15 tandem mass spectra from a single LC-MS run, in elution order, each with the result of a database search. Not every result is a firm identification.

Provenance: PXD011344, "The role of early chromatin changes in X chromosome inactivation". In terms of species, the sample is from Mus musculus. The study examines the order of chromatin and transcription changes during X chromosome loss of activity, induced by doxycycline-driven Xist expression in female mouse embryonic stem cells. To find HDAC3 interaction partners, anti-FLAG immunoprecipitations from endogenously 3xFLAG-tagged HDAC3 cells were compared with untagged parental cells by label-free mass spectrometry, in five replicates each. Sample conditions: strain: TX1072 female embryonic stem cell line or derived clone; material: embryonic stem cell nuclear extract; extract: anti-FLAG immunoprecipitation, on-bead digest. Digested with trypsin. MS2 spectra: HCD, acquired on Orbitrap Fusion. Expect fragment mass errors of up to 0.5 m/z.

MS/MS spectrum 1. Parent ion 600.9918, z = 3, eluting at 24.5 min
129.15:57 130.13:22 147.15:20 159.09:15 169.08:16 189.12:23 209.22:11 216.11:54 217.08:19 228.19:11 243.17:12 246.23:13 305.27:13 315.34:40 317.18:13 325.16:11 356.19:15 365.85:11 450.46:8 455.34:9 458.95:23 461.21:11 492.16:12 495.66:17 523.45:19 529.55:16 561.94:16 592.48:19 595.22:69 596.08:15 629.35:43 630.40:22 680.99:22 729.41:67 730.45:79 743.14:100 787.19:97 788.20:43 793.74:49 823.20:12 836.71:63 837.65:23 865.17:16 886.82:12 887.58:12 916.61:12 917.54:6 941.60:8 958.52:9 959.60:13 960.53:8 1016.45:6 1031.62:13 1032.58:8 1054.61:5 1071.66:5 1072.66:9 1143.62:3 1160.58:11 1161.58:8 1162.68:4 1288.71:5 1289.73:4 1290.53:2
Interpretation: TNTPVKEDWNVRITK (prob. 0.99)
Molecular formula: C79H129N23O25 | Mass error: +0.3 ppm | Neutral mass: 1799.954 Da | Order taken from the database: T1-N2, P4-V5, N10-T14
Identified fragments: 129.15 (y1-H2O), 147.15 (y1), 159.09 (Imm-W), 216.11 (b2), 317.18 (b3), 365.85 (y6(2+)), 458.95 (y7(2+)), 529.55 (y13(3+)), 595.22 (precursor-H2O(3+)), 730.45 (y6), 743.14 (y12(2+)), 793.74 (y13(2+)), 916.61 (y7), 917.54 (y7 M+1), 1031.62 (y8), 1032.58 (y8 M+1), 1054.61 (b9-NH3), 1071.66 (b9), 1143.62 (y9-NH3), 1160.58 (y9), 1161.58 (y9 M+1), 1288.71 (y10), 1289.73 (y10 M+1)

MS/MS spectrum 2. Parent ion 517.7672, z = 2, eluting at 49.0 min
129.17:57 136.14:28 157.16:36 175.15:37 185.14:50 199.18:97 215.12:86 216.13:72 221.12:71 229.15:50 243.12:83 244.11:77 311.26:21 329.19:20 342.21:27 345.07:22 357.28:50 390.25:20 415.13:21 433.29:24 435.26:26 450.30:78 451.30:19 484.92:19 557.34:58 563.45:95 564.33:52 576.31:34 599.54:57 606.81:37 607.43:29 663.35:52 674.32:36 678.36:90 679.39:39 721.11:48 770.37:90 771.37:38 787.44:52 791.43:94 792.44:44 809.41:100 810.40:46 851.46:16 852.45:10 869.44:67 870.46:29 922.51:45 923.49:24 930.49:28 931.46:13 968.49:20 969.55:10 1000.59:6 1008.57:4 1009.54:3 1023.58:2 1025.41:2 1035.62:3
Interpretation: NELDIGAFR (prob. 0.85) or another sequence or form (prob. 0.15)
Molecular formula: C45H71N13O15 | Mass error: +0.6 ppm | Neutral mass: 1033.520 Da | Order taken from the database: N1-E2, G6-F8
Identified fragments: 157.16 (y1-H2O), 175.15 (y1), 329.19 (a3), 357.28 (b3), 433.29 (y4-NH3), 450.30 (y4), 451.30 (y4 M+1), 563.45 (y5), 678.36 (y6), 679.39 (y6 M+1), 791.43 (y7), 792.44 (y7 M+1)

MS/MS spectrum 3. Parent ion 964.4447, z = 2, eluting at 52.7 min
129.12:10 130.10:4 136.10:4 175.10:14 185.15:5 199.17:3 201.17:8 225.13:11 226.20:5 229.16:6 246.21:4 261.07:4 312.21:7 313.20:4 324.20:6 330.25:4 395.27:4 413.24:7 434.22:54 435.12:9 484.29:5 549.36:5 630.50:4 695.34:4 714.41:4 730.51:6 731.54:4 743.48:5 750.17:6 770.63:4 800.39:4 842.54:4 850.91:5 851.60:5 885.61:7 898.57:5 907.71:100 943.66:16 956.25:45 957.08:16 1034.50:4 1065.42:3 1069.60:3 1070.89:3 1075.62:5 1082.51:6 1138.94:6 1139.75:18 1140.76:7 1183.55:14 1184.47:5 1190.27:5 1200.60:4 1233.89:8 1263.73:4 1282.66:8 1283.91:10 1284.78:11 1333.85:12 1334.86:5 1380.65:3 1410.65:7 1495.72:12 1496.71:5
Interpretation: none found
Neutral mass: 1926.875 Da

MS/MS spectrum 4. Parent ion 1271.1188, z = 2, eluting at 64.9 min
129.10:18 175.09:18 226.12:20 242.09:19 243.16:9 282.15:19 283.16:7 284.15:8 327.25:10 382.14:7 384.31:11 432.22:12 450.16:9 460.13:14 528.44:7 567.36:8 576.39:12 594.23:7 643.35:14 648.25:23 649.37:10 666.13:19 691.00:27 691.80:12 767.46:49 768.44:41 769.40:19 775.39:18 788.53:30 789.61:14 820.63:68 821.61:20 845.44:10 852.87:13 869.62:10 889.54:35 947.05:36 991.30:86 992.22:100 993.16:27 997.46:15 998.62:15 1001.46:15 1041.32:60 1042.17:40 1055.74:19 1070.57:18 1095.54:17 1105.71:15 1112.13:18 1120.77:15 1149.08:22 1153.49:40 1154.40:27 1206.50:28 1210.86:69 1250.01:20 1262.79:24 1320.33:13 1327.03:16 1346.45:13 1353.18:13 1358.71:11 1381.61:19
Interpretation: no reliable match
Neutral mass: 2540.223 Da

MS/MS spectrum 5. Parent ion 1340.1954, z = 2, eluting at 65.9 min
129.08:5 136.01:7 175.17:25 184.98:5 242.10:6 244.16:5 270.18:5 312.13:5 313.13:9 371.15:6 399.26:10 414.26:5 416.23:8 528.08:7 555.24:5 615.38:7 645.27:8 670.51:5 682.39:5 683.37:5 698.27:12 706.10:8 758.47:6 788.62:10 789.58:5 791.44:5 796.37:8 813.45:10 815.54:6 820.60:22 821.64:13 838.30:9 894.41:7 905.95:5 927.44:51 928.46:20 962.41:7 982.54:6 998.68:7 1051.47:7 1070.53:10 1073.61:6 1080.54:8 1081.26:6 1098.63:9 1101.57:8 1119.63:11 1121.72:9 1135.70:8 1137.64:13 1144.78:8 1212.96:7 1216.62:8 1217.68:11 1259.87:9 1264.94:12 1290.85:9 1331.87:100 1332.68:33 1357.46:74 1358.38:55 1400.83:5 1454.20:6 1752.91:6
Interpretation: RLEGIENDSQPILLQSCTGLVTHR (prob. 0.90)
Molecular formula: C113H191N35O38S | Mass error: -1.8 ppm | Neutral mass: 2678.376 Da | Order taken from the database: R1-L2, G4-E6, N7-D8, S9-L14, Q15-T18, G19-T22
Identified fragments: 129.08 (a1), 175.17 (y1), 242.10 (a2), 270.18 (b2), 312.13 (y2), 371.15 (a3), 399.26 (b3), 670.51 (a6), 682.39 (y6), 698.27 (b6), 927.44 (b8), 928.46 (b8 M+1), 982.54 (y18-H2O(2+)), 1101.57 (y10), 1752.91 (y16)

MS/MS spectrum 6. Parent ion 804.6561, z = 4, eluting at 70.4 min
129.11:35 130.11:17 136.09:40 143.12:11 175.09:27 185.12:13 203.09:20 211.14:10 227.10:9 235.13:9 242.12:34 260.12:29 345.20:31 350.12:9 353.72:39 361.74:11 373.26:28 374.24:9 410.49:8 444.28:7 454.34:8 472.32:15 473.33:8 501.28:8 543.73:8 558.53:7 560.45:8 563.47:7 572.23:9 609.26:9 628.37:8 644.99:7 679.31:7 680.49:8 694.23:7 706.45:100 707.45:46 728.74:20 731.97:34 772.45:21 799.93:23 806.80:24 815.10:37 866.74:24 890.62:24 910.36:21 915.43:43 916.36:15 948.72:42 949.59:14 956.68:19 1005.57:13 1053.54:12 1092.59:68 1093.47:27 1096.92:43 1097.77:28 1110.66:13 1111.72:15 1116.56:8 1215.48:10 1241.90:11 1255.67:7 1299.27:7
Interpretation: no confident match
Neutral mass: 3214.595 Da

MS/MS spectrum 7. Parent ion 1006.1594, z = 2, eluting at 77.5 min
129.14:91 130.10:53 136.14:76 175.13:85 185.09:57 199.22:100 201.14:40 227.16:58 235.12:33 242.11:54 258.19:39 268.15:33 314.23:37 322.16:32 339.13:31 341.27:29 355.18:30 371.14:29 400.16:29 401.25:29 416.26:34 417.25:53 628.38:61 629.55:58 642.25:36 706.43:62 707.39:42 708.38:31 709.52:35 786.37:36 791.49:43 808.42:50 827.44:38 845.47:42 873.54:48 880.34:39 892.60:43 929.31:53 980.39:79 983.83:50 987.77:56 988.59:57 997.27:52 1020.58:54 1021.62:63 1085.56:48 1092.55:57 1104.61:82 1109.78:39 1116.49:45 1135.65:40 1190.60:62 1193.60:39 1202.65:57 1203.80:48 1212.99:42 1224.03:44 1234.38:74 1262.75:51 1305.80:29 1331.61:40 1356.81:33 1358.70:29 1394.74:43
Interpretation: unknown
Neutral mass: 2010.304 Da

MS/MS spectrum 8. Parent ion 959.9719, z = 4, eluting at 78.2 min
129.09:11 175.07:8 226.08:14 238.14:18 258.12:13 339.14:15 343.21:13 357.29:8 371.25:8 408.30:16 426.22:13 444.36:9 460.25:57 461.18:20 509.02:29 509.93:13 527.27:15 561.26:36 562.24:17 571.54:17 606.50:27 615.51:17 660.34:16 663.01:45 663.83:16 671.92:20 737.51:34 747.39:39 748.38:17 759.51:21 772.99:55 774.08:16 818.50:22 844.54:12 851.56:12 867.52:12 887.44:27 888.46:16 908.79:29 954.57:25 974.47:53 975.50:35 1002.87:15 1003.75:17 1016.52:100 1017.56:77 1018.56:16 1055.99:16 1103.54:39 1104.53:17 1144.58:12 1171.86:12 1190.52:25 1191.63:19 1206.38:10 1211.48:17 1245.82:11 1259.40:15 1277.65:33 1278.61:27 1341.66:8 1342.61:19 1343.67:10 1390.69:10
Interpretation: RDISASEGASPASLMAMGTTSPQLSLSSSPTASVTPSTR (prob. 0.99)
Molecular formula: C157H266N46O61S2 | Mass error: +0.4 ppm | Neutral mass: 3835.858 Da | Order taken from the database: R1-E7, G8-A9, P11-S13, M17-S25, P30-T31, P36-T38
Identified fragments: 129.09 (a1), 175.07 (y1), 258.12 (y2-H2O), 357.29 (a3), 444.36 (b9(2+)), 460.25 (y4), 461.18 (y4 M+1), 509.02 (y10(2+)), 561.26 (y5), 562.24 (y5 M+1), 615.51 (b13(2+)), 660.34 (y6), 671.92 (b14(2+)), 737.51 (b15(2+)), 747.39 (y7), 748.38 (y7 M+1), 759.51 (b7), 772.99 (b16(2+)), 818.50 (y8), 887.44 (b9), 888.46 (b9 M+1), 974.47 (b10), 975.50 (b10 M+1), 1016.52 (y10), 1017.56 (y10 M+1), 1103.54 (y11), 1104.53 (y11 M+1), 1190.52 (y12), 1191.63 (y12 M+1), 1211.48 (b13-H2O), 1277.65 (y13), 1278.61 (y13 M+1), 1342.61 (b14), 1343.67 (b14 M+1), 1390.69 (y14)

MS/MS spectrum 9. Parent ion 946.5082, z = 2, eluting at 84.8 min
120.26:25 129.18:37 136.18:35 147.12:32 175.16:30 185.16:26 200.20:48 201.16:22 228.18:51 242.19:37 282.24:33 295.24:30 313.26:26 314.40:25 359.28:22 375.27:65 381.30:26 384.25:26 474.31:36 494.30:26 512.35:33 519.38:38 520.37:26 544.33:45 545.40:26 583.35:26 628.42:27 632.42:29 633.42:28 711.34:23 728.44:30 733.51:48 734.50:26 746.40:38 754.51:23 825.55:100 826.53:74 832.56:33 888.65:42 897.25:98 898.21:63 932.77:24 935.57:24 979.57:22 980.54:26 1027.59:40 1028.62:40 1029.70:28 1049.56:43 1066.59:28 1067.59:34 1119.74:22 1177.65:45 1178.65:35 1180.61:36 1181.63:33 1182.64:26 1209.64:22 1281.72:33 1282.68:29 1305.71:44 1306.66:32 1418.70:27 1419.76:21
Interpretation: NIFVLQQNLTNITMSR (prob. 0.98)
Molecular formula: C82H138N24O25S | Mass error: +1.7 ppm | Neutral mass: 1891.002 Da | Order taken from the database: N1-I2, L9-I12, T13-S15
Identified fragments: 120.26 (Imm-F), 175.16 (y1), 200.20 (a2), 228.18 (b2), 375.27 (b3), 474.31 (b4), 494.30 (y4), 825.55 (b7-H2O), 935.57 (y8), 1049.56 (y9), 1177.65 (y10), 1178.65 (y10 M+1), 1305.71 (y11), 1306.66 (y11 M+1), 1418.70 (y12), 1419.76 (y12 M+1)

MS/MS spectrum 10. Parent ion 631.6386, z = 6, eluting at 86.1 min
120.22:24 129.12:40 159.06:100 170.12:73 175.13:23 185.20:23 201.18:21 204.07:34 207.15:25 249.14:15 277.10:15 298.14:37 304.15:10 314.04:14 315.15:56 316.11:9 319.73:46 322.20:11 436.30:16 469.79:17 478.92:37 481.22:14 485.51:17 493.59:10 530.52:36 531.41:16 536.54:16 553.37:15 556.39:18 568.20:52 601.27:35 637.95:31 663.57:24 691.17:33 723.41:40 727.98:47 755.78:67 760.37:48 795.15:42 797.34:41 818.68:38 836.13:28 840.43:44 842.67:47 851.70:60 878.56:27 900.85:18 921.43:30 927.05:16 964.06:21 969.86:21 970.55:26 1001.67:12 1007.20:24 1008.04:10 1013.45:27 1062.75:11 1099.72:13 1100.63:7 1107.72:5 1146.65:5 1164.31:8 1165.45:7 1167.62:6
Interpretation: WQISSFEEQDAHELFHVITSSLEDERDRQPR (prob. 0.90)
Molecular formula: C164H246N48O56 | Mass error: +0.1 ppm | Neutral mass: 3783.788 Da | Order taken from the database: W1-Q2, I3-E8, Q9-H12, L14-H16, T19-E23, E25-D27, R28-P30
Identified fragments: 120.22 (Imm-F), 159.06 (Imm-W), 175.13 (y1), 315.15 (b2), 478.92 (y7(2+)), 536.54 (y8(2+)), 556.39 (y4), 601.27 (y15(3+) or y9(2+)), 795.15 (y13(2+)), 851.70 (y14(2+)), 900.85 (y15(2+)), 927.05 (y23(3+)), 969.86 (y16(2+) or y24(3+)), 1099.72 (y18(2+)), 1164.31 (y19(2+))

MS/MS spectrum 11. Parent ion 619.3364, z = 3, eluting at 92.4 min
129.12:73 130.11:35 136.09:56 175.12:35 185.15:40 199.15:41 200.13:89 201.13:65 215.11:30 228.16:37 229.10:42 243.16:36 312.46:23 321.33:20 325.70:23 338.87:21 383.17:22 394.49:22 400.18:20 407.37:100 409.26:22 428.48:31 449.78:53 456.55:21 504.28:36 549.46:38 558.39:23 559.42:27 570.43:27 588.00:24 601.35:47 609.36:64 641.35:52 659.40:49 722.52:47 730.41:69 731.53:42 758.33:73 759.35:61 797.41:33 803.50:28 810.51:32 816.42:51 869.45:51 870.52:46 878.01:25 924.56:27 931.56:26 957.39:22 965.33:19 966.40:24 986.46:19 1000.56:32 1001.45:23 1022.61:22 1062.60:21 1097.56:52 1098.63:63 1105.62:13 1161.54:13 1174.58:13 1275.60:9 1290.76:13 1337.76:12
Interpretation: no confident match
Neutral mass: 1854.987 Da

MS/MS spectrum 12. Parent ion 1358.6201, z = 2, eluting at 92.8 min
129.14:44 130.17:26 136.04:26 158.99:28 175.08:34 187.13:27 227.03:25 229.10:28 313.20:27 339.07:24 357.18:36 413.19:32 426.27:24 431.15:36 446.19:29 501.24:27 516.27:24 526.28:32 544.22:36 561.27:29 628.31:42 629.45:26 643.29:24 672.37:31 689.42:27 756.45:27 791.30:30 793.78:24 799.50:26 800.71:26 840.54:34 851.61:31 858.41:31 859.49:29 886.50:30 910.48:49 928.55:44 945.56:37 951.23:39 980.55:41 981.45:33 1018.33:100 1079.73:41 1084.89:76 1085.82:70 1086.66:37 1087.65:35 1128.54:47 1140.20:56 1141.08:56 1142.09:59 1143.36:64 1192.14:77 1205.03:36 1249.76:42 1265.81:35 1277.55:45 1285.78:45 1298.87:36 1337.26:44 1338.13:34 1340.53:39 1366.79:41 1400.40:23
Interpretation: no reliable match
Neutral mass: 2715.226 Da

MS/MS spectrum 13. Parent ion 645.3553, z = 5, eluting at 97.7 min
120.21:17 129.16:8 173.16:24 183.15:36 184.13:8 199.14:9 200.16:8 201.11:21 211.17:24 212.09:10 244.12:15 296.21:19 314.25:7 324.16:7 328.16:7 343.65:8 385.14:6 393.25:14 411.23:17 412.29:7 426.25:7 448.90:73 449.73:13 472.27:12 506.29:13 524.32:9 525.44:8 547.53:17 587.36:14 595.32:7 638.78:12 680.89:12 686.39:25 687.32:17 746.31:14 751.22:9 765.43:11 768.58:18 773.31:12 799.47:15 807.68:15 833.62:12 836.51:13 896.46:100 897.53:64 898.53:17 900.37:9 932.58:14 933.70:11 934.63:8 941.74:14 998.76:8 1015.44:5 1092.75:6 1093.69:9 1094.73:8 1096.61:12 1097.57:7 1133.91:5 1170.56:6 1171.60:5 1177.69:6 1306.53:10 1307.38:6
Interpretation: unassigned
Neutral mass: 3221.740 Da

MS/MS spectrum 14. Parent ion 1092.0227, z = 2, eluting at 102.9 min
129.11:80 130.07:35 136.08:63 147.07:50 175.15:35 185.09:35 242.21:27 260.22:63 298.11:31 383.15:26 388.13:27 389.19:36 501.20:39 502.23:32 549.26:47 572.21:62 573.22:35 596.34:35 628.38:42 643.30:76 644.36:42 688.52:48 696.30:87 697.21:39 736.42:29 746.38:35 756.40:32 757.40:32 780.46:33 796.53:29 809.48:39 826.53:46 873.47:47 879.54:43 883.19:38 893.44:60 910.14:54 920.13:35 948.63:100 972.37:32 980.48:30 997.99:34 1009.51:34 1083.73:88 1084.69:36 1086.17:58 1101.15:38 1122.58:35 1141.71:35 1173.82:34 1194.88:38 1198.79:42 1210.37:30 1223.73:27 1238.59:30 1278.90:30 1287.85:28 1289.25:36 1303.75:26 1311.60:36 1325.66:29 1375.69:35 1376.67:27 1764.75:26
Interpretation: none found
Neutral mass: 2182.031 Da

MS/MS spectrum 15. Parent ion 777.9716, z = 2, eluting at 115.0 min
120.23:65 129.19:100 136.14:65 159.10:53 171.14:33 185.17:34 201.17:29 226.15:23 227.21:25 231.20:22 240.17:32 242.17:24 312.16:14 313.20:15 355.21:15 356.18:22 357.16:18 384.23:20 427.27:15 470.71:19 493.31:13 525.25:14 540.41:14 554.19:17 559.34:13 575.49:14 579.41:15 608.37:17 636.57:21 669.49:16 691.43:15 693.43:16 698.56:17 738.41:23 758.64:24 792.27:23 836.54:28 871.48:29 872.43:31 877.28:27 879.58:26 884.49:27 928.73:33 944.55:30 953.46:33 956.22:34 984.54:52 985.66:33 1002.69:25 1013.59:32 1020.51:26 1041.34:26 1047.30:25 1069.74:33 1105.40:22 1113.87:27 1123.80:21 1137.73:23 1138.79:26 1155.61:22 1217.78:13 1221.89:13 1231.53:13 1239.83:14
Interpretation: no reliable match
Neutral mass: 1553.929 Da